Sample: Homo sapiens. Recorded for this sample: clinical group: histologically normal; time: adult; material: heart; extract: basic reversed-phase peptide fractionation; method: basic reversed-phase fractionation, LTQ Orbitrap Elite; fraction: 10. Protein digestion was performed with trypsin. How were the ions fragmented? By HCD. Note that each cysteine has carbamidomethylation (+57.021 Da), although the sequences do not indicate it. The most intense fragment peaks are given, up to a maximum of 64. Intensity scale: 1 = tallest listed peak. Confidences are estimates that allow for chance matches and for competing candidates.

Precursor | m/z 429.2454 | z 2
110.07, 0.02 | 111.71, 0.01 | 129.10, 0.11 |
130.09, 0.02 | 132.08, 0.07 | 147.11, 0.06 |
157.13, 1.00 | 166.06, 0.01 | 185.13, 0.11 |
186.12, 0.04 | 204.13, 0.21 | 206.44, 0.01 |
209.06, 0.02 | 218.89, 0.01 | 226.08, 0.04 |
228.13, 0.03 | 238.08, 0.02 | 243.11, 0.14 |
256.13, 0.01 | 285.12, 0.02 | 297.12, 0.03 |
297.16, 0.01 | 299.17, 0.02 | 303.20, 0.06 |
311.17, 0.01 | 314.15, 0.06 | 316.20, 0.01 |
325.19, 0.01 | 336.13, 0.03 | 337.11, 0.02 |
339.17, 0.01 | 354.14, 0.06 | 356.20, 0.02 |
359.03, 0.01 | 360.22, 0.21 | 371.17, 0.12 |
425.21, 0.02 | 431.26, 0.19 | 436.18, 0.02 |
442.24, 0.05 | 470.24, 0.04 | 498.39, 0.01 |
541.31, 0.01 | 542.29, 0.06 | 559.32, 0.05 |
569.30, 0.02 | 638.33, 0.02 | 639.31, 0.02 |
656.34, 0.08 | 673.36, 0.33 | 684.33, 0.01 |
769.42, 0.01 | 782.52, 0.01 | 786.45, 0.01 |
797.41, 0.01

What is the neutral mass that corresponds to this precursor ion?
It comes to 856.476 Da, via (m/z − 1.00728) × 2.

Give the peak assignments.
147.11 → y1
204.13 → y2
303.20 → y3
360.22 → y4
431.26 → y5
559.32 → y6
673.36 → y7
786.45 → y8
185.13 → b2
299.17 → b3
129.10 → y1-H2O
130.09 → y1-NH3
186.12 → y2-H2O
542.29 → y6-NH3
656.34 → y7-NH3
769.42 → y8-NH3
157.13 → a2
228.13 → internal IN
243.11 → internal NQ
314.15 → internal NQA
371.17 → internal NQAG

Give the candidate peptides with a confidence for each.
* AINQAGVGK (99%)

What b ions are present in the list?
b2 and b3.

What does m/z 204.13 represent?
At m/z 204.13: y2, corresponding to the last 2 residues (GK), charge 1+.